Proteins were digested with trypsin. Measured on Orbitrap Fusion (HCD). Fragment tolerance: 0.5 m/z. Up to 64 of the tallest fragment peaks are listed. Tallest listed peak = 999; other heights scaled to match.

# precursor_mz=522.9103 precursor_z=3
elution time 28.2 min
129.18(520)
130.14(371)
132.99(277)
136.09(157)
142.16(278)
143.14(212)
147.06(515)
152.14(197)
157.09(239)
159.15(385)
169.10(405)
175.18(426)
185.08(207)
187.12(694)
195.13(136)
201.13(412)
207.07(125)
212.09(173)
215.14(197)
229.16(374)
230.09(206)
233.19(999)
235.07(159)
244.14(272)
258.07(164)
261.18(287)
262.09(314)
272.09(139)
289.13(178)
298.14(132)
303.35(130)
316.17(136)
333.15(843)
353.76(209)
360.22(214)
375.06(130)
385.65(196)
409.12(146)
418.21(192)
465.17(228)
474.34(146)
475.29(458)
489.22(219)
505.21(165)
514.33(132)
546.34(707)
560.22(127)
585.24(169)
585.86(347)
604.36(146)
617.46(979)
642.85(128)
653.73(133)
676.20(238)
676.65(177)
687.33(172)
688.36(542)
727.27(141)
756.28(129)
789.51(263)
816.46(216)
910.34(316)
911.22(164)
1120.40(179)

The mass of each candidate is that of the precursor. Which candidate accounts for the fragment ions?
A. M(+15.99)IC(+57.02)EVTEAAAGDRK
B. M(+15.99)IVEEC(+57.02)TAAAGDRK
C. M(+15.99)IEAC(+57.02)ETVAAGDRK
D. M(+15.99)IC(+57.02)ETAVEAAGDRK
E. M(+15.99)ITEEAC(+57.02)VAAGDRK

B: M(+15.99)IVEEC(+57.02)TAAAGDRK. Matching b and y ions: 11 for A, 14 for B, 10 for C, 9 for D and 10 for E.

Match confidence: 0.99
Labelled peaks: 147.06 -> y1, 303.35 -> y2, 152.14 -> y2(2+), 418.21 -> y3, 475.29 -> y4, 546.34 -> y5, 617.46 -> y6, 688.36 -> y7, 789.51 -> y8, 604.36 -> y11(2+), 653.73 -> y12(2+), 261.18 -> b2, 360.22 -> b3, 489.22 -> b4, 129.18 -> y1-H2O, 233.19 -> a2